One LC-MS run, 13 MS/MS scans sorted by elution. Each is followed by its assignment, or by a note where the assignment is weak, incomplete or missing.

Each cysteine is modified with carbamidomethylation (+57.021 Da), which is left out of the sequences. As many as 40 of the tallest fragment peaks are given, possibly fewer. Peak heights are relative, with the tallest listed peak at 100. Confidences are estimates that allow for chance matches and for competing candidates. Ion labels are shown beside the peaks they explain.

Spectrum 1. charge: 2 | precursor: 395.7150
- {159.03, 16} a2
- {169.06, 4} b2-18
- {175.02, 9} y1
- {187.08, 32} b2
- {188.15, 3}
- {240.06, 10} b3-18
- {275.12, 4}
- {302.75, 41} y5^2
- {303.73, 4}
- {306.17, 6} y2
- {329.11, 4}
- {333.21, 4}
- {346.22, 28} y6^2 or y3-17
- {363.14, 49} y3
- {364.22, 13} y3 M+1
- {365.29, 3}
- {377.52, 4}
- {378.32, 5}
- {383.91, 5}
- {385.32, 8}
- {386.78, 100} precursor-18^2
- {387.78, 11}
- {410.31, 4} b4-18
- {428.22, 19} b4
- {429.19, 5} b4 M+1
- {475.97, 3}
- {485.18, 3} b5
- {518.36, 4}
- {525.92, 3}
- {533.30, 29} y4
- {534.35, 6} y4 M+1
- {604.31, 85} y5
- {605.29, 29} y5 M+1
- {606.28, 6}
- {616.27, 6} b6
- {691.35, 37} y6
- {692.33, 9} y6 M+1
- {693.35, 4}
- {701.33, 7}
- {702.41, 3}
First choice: VSAK[Acetyl]GMR (99%)

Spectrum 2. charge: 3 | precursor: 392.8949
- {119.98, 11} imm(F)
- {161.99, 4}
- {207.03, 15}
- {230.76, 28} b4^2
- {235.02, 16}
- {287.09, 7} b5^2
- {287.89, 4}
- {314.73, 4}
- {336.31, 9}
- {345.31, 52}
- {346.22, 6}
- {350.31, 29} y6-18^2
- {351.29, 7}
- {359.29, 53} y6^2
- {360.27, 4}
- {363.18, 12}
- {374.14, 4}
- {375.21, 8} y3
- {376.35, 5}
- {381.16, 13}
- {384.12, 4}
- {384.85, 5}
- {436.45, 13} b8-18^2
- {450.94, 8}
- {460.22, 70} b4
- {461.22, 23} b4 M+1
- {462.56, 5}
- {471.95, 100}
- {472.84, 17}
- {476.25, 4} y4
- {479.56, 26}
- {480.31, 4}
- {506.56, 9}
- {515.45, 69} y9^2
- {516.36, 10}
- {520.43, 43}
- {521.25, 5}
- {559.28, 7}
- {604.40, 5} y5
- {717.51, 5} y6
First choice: FIAQLQTSIR (99%)

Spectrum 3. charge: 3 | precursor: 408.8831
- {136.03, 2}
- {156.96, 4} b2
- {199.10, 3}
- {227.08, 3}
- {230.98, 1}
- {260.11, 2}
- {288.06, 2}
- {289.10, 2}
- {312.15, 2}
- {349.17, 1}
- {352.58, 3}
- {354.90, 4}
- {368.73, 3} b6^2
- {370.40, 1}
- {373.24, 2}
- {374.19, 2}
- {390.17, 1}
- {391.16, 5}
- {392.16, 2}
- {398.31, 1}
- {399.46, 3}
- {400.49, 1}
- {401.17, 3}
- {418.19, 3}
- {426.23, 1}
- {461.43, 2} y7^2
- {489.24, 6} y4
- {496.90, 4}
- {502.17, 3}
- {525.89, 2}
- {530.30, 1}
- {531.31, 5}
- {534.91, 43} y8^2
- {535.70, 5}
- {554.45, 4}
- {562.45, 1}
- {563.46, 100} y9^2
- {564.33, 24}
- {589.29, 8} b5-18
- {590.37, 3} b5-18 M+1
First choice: VGFRFEDGK[Acetyl]K (80%) / VGFRFEDGKK[Acetyl] (20%)

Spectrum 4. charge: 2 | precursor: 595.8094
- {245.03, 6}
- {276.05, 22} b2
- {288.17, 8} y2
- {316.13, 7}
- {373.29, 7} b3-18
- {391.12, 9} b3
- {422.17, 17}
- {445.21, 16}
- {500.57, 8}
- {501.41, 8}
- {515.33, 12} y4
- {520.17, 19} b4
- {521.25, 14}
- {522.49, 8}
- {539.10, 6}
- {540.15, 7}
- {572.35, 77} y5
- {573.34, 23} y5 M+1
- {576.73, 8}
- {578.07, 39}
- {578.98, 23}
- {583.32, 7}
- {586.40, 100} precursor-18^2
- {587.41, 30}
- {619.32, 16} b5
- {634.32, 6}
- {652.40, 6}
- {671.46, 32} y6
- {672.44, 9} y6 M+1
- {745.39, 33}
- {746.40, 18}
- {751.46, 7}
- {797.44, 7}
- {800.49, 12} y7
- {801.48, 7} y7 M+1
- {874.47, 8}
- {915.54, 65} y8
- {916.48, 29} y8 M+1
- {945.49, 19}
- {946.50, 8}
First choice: FQDEVGGK[Acetyl]LR (99%)

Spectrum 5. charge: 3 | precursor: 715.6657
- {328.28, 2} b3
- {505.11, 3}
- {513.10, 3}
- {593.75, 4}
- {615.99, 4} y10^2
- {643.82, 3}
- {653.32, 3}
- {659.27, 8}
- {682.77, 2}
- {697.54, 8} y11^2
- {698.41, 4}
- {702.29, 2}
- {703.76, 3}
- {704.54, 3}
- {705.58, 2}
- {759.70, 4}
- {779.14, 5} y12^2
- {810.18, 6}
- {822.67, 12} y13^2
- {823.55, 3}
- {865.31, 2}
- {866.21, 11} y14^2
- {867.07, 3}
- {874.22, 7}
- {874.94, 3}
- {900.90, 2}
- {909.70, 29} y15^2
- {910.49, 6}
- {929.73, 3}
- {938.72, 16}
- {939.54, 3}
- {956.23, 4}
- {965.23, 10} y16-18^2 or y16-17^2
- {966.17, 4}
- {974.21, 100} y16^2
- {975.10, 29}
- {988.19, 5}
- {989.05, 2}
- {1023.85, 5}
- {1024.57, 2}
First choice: VVESSSYYGK[Acetyl]GYQDVEHR (90%)

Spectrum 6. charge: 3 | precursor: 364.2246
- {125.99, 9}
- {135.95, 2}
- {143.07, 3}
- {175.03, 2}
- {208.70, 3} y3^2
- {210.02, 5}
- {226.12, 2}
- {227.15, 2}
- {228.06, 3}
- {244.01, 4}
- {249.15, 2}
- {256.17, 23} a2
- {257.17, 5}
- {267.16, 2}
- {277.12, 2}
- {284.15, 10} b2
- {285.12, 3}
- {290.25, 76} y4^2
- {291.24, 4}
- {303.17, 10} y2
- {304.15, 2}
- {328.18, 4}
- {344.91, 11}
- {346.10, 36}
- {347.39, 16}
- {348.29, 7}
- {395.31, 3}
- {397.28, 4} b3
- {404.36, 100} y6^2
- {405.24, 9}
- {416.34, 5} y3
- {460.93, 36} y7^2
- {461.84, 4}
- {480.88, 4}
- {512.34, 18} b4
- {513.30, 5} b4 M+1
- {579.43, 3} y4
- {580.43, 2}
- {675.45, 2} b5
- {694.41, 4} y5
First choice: K[Acetyl]LLDYLKR (98%)

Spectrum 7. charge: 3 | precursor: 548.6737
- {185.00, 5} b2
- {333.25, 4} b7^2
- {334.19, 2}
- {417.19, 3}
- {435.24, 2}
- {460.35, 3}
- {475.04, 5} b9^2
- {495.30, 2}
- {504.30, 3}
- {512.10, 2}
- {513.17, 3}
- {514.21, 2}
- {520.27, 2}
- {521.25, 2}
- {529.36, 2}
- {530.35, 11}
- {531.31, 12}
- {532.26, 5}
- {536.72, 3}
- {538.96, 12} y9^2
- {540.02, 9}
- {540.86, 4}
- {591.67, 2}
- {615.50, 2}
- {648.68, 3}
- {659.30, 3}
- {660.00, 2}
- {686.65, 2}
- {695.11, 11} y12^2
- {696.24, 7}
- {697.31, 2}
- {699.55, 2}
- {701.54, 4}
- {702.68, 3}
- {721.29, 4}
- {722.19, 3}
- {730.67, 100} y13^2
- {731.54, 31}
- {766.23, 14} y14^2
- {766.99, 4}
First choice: LAAAKLPIK[Acetyl]TTFVTK (65%) / LAAAKLPIKTTFVTK[Acetyl] (35%)

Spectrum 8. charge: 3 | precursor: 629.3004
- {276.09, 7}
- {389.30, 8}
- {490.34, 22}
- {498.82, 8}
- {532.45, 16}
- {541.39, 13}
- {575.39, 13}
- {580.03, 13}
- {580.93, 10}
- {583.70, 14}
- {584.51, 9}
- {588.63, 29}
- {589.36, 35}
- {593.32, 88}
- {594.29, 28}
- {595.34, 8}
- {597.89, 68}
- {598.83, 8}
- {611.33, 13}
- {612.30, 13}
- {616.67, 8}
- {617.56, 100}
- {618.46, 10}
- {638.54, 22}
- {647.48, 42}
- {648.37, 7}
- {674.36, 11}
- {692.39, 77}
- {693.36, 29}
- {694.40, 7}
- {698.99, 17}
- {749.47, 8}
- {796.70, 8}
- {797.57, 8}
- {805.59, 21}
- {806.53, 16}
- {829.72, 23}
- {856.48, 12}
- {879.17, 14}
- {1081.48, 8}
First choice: unassigned

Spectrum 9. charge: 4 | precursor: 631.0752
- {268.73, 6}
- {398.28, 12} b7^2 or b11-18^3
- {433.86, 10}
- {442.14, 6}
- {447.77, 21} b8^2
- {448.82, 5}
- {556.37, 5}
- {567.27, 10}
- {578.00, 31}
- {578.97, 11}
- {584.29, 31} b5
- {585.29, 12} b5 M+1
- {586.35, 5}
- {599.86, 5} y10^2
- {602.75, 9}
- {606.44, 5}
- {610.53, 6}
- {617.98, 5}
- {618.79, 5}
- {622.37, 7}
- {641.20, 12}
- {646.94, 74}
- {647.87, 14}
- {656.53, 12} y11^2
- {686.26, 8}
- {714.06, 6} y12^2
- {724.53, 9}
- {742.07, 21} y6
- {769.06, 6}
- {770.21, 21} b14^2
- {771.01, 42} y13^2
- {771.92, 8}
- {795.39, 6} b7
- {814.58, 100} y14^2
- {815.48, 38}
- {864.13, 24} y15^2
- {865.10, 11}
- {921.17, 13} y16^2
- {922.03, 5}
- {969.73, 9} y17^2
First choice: KK[Acetyl]PGMPNVSNDLSQKLYATMEK (50%) / K[Acetyl]KPGMPNVSNDLSQKLYATMEK (45%)

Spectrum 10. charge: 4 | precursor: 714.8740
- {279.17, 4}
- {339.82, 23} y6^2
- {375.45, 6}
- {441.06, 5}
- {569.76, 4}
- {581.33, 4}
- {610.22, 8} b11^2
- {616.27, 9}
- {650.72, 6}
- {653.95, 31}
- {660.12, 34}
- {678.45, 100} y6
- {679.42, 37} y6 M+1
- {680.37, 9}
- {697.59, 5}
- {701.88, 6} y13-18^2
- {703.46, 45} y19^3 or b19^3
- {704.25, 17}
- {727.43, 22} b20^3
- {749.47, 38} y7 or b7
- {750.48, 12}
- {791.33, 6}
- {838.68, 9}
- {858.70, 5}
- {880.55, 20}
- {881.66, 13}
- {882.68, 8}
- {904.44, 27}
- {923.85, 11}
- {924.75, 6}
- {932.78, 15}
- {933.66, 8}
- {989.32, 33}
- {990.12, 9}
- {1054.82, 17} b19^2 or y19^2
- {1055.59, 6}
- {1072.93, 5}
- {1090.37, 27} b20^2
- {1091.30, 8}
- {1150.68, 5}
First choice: LIHARGTNLNKAM[Oxidation]TLQEAEAFVGAER (85%)

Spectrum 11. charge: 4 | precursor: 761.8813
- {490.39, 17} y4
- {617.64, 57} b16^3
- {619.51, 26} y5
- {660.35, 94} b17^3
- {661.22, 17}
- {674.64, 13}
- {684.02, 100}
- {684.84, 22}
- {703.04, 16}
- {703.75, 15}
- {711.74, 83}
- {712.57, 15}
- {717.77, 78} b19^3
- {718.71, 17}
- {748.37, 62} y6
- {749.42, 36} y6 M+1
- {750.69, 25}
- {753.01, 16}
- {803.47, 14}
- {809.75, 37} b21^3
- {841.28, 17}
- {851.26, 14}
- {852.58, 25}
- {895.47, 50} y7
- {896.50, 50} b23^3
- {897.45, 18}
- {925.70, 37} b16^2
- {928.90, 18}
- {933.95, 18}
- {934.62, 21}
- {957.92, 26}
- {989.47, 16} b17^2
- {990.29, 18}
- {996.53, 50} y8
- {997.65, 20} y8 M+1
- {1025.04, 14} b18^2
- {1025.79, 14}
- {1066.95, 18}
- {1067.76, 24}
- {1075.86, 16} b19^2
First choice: TDKVYYHHTGHIGGIK[Acetyl]QATFEEMIAR (65%) / TDK[Acetyl]VYYHHTGHIGGIKQATFEEMIAR (25%)

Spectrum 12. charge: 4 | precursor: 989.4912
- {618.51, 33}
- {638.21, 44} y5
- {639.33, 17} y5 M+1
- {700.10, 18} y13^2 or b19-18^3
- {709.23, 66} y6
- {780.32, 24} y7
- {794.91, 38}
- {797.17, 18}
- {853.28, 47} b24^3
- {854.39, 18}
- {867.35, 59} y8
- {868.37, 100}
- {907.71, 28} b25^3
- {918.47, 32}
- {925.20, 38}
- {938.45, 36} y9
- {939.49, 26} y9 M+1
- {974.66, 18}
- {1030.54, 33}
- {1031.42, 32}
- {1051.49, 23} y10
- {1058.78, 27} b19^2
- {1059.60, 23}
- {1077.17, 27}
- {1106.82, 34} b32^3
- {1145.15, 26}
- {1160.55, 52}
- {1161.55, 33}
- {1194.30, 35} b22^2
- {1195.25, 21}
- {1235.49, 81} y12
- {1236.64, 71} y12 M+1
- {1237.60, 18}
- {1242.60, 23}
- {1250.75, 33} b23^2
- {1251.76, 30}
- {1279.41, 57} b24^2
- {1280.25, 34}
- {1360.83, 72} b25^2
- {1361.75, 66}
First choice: GQLKVNSMYQTAQPHVYAVGDVIGYPSLASAAYDQGR (90%)

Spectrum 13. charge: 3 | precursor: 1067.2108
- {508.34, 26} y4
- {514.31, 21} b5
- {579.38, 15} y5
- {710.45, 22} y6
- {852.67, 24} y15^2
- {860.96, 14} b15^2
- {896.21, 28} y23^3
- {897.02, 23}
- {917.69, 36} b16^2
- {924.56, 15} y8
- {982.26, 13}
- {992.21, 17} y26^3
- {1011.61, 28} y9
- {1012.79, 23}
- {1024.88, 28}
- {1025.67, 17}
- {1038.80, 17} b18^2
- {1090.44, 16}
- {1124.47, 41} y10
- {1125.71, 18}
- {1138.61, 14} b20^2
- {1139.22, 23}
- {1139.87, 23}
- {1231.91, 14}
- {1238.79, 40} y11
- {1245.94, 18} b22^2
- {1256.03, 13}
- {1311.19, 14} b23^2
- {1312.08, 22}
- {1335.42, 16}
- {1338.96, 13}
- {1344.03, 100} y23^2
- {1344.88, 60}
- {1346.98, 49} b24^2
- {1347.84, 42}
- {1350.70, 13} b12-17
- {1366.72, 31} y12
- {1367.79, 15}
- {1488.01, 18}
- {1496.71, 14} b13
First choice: LLGDDPKEEEKLESHLQNLSTLMAPTYK (90%)

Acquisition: The peptides result from digestion with trypsin. Fragmentation by CID; spectra measured on LTQ Orbitrap Elite. The fragment scans are low resolution (about ±0.5 m/z).